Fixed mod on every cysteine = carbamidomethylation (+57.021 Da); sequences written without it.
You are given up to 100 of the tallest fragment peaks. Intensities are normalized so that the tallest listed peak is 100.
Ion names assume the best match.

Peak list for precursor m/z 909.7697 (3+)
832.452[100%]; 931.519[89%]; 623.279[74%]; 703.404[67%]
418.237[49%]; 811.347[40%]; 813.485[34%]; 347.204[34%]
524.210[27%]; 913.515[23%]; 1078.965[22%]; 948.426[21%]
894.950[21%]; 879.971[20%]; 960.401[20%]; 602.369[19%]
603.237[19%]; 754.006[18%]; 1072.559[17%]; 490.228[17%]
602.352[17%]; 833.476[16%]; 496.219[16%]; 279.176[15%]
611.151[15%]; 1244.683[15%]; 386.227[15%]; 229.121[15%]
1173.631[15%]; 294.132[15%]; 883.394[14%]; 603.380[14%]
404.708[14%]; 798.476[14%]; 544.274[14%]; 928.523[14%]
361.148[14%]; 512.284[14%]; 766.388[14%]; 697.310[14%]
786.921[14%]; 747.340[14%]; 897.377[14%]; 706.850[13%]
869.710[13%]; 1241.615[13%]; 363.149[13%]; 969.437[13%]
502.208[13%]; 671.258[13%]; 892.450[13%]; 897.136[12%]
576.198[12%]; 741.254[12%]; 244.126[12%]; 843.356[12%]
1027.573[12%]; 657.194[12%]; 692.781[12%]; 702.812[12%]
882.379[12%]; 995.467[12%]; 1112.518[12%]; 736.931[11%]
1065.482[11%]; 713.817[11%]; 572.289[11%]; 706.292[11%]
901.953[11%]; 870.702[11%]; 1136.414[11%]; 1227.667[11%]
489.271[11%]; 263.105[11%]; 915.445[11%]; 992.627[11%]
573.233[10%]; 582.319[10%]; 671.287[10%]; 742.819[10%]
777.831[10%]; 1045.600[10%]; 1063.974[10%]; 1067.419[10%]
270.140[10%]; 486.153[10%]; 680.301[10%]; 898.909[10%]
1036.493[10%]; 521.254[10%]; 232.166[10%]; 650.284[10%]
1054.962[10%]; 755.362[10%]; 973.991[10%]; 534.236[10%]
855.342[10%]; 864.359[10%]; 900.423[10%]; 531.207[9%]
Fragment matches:
y3 +TAR: 347.204
y4 +A: 418.237
y5 +A: 489.271
y6 +I: 602.369
y7 +T: 703.404
y8 +E: 832.452
y9 +V: 931.519
y11 +EL: 1173.631
y12 +A: 1244.683
b3 +SCL: 361.148
b4 +Y: 524.210
b5 +V: 623.279
b6 +G: 680.301
b7 +M: 811.347
b8 +A: 882.379
y9-H2O: 913.515
y10-NH3: 1027.573
y12-NH3: 1227.667
b8-H2O: 864.359
a4: 496.219
int AAT: 244.126
Proposed sequence: SCLYVGMASDNVDAAELVETIAATAR
P(correct): 99%
Mods: only the fixed ones
Mass error: -0.7 ppm
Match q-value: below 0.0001
Protein: Pyridoxal-dependent decarboxylase domain-containing protein 1 (PDXDC1, Q6P996)
Location: 572-597
Observed mass: 2726.287 Da
Stretches of unproven order: S1-L3, S9-A14, E16-L17, T24-R26

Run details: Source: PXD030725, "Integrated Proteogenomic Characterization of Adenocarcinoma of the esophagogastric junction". Biological source: Homo sapiens. The sample: material: esophagogastric junction tissue. The sample was digested using trypsin. The spectra were recorded on autoflex.